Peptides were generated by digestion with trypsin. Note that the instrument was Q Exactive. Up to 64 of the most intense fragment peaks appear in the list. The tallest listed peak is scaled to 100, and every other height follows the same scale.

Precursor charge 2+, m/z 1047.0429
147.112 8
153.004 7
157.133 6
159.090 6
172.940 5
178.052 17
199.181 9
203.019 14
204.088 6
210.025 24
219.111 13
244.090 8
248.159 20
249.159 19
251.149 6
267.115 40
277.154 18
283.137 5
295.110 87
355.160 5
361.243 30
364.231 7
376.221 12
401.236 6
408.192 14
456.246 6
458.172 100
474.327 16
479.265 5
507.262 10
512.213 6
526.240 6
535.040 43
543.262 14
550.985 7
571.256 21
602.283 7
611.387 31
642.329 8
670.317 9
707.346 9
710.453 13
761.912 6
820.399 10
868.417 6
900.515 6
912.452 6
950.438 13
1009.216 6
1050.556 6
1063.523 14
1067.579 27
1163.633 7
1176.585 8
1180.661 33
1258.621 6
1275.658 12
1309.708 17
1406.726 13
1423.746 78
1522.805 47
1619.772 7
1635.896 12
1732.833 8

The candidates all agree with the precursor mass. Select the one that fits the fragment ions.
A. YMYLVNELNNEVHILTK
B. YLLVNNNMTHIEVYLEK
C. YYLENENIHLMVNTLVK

YMYLVNELNNEVHILTK, option A. Series b and y, matched ions: 17 for A, 3 for B and 1 for C.

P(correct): 99%
What each peak is:
147.11: y1
244.09: NE internal
248.16: y2
249.16: YL-CO internal
251.15: HI internal
267.12: a2
277.15: YL internal
295.11: b2
361.24: y3
364.23: HIL internal
376.22: YLV internal
408.19: MYL internal
456.25: LVNE internal
458.17: b3
474.33: y4
507.26: MYLV internal
543.26: a4
571.26: b4
611.39: y5
710.45: y6
761.91: y13²⁺
1050.56: y9-NH3
1067.58: y9
1163.63: y10-NH3
1180.66: y10
1309.71: y11
1406.73: y12-NH3
1423.75: y12
1522.81: y13
1635.90: y14
1732.83: b14